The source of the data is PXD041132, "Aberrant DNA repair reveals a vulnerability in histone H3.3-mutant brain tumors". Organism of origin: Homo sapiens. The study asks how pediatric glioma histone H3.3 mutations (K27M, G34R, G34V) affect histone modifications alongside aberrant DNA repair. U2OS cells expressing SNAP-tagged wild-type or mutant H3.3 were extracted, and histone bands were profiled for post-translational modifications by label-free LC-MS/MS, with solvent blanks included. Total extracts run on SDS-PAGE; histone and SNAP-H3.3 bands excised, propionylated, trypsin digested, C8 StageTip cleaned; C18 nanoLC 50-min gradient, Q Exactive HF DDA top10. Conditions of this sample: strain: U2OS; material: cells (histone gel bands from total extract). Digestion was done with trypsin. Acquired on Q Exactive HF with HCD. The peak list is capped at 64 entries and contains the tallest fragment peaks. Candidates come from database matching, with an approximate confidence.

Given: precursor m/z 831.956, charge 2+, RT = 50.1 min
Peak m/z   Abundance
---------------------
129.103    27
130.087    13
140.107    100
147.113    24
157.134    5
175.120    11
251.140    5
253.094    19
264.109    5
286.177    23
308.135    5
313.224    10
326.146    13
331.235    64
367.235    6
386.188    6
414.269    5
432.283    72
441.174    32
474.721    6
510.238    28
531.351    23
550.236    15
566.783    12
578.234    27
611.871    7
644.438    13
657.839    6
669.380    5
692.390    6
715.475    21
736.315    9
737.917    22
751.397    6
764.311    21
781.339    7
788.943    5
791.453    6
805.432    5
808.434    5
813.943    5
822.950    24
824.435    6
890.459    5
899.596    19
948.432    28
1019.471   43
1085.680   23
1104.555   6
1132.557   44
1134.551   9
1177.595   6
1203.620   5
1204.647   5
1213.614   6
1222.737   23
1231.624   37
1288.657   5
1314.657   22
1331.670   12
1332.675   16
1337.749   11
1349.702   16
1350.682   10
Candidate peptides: {"STHDHWK(prop)ALVTK(prop)K": "high"}
Explained intensity: 75%
Measured neutral mass: 1661.897 Da
Order not shown by the fragments: S1-T2
Annotation:
- y1-H2O+, 129.103
- y1-NH3+, 130.087
- y1+, 147.113
- internal-HD, 253.094
- internal-TK(prop), 286.177
- b3-H2O+, 308.135
- y2-H2O+, 313.224
- b3+, 326.146
- y2+, 331.235
- y3-H2O+, 414.269
- y3+, 432.283
- b4+, 441.174
- b7++, 474.721
- b8++, 510.238
- y4+, 531.351
- a5+, 550.236
- b9++, 566.783
- b5+, 578.234
- y9++, 611.871
- y5+, 644.438
- b11-H2O++, 657.839
- y10++, 669.380
- y6+, 715.475
- a6+, 736.315
- y11++, 737.917
- b6+, 764.311
- precursor-H2O++, 822.950
- y7+, 899.596
- b7+, 948.432
- b8+, 1019.471
- y8+, 1085.680
- a9+, 1104.555
- b9+, 1132.557
- b10-H2O+, 1213.614
- y9+, 1222.737
- b10+, 1231.624
- b11-H2O+, 1314.657
- b11+, 1332.675